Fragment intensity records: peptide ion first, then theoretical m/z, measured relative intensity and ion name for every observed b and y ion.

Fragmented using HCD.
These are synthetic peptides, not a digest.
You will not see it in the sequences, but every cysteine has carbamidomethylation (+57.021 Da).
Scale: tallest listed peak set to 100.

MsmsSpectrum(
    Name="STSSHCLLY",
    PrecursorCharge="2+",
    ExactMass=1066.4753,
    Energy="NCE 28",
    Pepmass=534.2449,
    moz=np.array([182.081, 189.087, 295.165, 330.624, 387.166, 443.708, 500.210, 568.280, 660.241, 705.339, 773.325, 792.371, 879.403, 886.409]),
    I=np.array([100, 14, 22, 3, 9, 5, 6, 1, 20, 2, 88, 1, 14, 64]),
    label=["y1", "b2", "y2", "b6²⁺", "b7²⁺", "b8²⁺", "b5", "y4", "b6", "y5", "b7", "y6", "y7", "b8"]
)

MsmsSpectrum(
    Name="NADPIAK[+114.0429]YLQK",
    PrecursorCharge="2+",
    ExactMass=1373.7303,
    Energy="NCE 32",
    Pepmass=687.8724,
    moz=np.array([147.113, 186.087, 275.171, 301.114, 388.255, 398.167, 511.251, 537.819, 551.319, 582.288, 595.332, 793.457, 864.494, 977.578, 1074.631, 1189.658]),
    I=np.array([17, 63, 10, 27, 9, 5, 2, 47, 22, 3, 5, 25, 65, 18, 100, 19]),
    label=["y1", "b2", "y2", "b3", "y3", "b4", "b5", "y8²⁺", "y4", "b6", "y9²⁺", "y5", "y6", "y7", "y8", "y9"]
)

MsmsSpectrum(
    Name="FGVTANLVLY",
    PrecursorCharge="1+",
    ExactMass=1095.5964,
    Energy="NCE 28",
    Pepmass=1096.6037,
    moz=np.array([295.165, 304.166, 405.213, 476.250, 590.293, 703.377, 802.446]),
    I=np.array([4, 5, 12, 14, 24, 100, 62]),
    label=["y2", "b3", "b4", "b5", "b6", "b7", "b8"]
)

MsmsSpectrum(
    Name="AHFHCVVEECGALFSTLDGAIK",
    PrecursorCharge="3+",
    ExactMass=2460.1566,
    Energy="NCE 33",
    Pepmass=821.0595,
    moz=np.array([147.113, 209.103, 260.197, 327.134, 331.234, 356.172, 376.668, 388.255, 426.203, 490.724, 493.231, 503.282, 555.245, 616.366, 635.261, 653.261, 663.771, 699.290, 717.414, 752.330, 804.446, 851.398, 951.515, 980.441, 1064.599, 1109.483, 1135.636, 1192.657, 1326.535, 1397.573]),
    I=np.array([26, 28, 23, 17, 8, 19, 28, 66, 37, 45, 15, 29, 63, 26, 18, 37, 51, 36, 29, 59, 86, 63, 100, 36, 35, 26, 11, 20, 12, 21]),
    label=["y1", "b2", "y2", "b5²⁺", "y3", "b3", "b6²⁺", "y4", "b7²⁺", "b8²⁺", "b4", "y5", "b9²⁺", "y6", "b10²⁺", "b5", "b11²⁺", "b12²⁺", "y7", "b6", "y8", "b7", "y9", "b8", "y10", "b9", "y11", "y12", "b11", "b12"]
)

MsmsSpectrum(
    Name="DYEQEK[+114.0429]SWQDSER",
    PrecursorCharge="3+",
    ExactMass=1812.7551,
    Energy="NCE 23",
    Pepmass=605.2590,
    moz=np.array([175.119, 279.098, 304.162, 317.643, 391.194, 408.140, 410.683, 454.193, 506.221, 536.199, 575.268, 590.749, 634.279, 639.789, 665.241, 703.818, 768.340, 820.358, 907.390, 994.411, 1180.491]),
    I=np.array([6, 46, 4, 5, 9, 18, 14, 17, 56, 9, 28, 5, 65, 22, 15, 31, 100, 20, 38, 14, 5]),
    label=["y1", "b2", "y2", "y5²⁺", "y3", "b3", "y6²⁺", "b6²⁺", "y4", "b4", "y8²⁺", "b8²⁺", "y5", "y9²⁺", "b5", "y10²⁺", "y11²⁺", "y6", "y7", "b7", "b8"]
)

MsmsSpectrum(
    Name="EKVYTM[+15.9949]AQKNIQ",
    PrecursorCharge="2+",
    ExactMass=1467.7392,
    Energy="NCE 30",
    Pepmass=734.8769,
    moz=np.array([147.076, 258.145, 260.160, 357.213, 374.203, 475.242, 502.298, 520.277, 548.279, 605.300, 606.308, 621.324, 630.357, 661.842, 670.356, 701.394, 839.397, 848.429, 949.477, 967.455, 1112.541, 1209.593, 1211.609, 1322.677]),
    I=np.array([83, 38, 38, 100, 6, 5, 42, 32, 12, 60, 5, 10, 21, 47, 18, 19, 10, 24, 46, 23, 46, 10, 31, 14]),
    label=["y1", "b2", "y2", "b3", "y3", "y8²⁺", "y4", "b4", "b9²⁺", "b10²⁺", "y10²⁺", "b5", "y5", "b11²⁺", "y11²⁺", "y6", "b7", "y7", "y8", "b8", "y9", "b10", "y10", "b11"]
)

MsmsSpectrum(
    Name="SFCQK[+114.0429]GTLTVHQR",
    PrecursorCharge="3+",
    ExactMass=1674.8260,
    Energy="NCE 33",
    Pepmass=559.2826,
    moz=np.array([175.119, 220.622, 235.108, 270.156, 303.178, 320.680, 377.222, 395.138, 440.236, 456.257, 523.197, 539.305, 577.325, 640.353, 641.355, 721.370, 753.437, 854.484, 911.506, 1153.644]),
    I=np.array([23, 14, 25, 6, 30, 11, 13, 15, 100, 27, 6, 62, 35, 100, 35, 56, 37, 14, 52, 12]),
    label=["y1", "y3²⁺", "b2", "y4²⁺", "y2", "y5²⁺", "y6²⁺", "b3", "y3", "y8²⁺", "b4", "y4", "y9²⁺", "y5", "y10²⁺", "y11²⁺", "y6", "y7", "y8", "y9"]
)

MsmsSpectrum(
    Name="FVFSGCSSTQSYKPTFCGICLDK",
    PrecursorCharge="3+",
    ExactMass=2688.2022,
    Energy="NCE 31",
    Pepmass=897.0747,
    moz=np.array([147.113, 247.144, 262.140, 268.131, 375.224, 394.213, 535.254, 605.783, 648.339, 669.831, 705.360, 858.908, 865.391, 909.432, 952.948, 996.464, 1012.459, 1104.990, 1113.507, 1148.506, 1210.559, 1222.040, 1338.654, 1501.718, 1588.750, 1716.808]),
    I=np.array([16, 94, 21, 7, 13, 5, 41, 7, 9, 4, 22, 3, 21, 10, 11, 18, 17, 21, 7, 22, 100, 18, 18, 9, 11, 3]),
    label=["y1", "b2", "y2", "y4²⁺", "y3", "b3", "y4", "y10²⁺", "y5", "y11²⁺", "y6", "y14²⁺", "y7", "y15²⁺", "y16²⁺", "y17²⁺", "y8", "y19²⁺", "y9", "y20²⁺", "y10", "y21²⁺", "y11", "y12", "y13", "y14"]
)

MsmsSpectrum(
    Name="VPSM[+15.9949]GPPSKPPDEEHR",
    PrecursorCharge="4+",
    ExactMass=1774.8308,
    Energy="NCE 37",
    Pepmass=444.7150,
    moz=np.array([156.593, 175.119, 197.128, 284.160, 293.803, 312.178, 391.675, 430.214, 431.196, 440.201, 441.220, 488.217, 504.249, 547.765, 570.263, 585.270, 596.291, 644.818, 673.328, 685.290, 782.343, 790.362, 879.396, 1007.490, 1094.522, 1191.575]),
    I=np.array([4, 31, 5, 4, 3, 39, 32, 5, 9, 89, 17, 19, 7, 2, 36, 1, 13, 12, 4, 21, 69, 2, 100, 4, 7, 8]),
    label=["y2²⁺", "y1", "b2", "b3", "y7³⁺", "y2", "y6²⁺", "y11³⁺", "b4", "y7²⁺", "y3", "b5", "y8²⁺", "y9²⁺", "y4", "b6", "y10²⁺", "y11²⁺", "y12²⁺", "y5", "y6", "y14²⁺", "y7", "y8", "y9", "y10"]
)

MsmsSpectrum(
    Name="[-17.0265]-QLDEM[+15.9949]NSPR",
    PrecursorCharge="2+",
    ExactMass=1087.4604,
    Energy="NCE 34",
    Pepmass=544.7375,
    moz=np.array([175.119, 225.123, 272.172, 310.645, 340.150, 359.204, 375.166, 432.679, 469.193, 473.247, 616.228, 620.282, 749.325, 864.352]),
    I=np.array([38, 35, 100, 5, 34, 57, 3, 3, 18, 97, 5, 62, 15, 15]),
    label=["y1", "b2", "y2", "y5²⁺", "b3", "y3", "y6²⁺", "y7²⁺", "b4", "y4", "b5", "y5", "y6", "y7"]
)